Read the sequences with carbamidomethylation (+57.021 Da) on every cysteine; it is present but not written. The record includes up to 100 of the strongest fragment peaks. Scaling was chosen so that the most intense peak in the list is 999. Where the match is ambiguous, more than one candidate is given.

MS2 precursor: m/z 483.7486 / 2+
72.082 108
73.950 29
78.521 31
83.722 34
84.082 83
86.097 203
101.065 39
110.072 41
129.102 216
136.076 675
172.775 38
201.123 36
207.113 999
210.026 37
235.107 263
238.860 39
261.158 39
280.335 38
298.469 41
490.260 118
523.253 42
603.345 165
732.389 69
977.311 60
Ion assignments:
261.158: y2
490.260: y4
603.345: y5
732.389: y6
235.107: b2
129.102: y1-H2O
207.113: a2
84.082: immonium K-NH3
86.097: immonium L/I
136.076: immonium Y
Assignment: AYELTQNK (0.99)
Modified residues: none
Formula: C42H67N11O15
Explained intensity: 82%
Cleavages seen: 4 of 7
Measured neutral mass: 965.483 Da
Order taken from the database: A1-Y2, T5-Q6, N7-K8

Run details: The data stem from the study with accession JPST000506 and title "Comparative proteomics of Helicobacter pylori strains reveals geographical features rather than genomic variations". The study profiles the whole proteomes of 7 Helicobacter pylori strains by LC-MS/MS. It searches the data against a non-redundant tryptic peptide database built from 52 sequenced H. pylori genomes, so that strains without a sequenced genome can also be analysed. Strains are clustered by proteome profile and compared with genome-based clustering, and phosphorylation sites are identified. Sample details: organism: Helicobacter pylori. The proteins were cleaved with trypsin.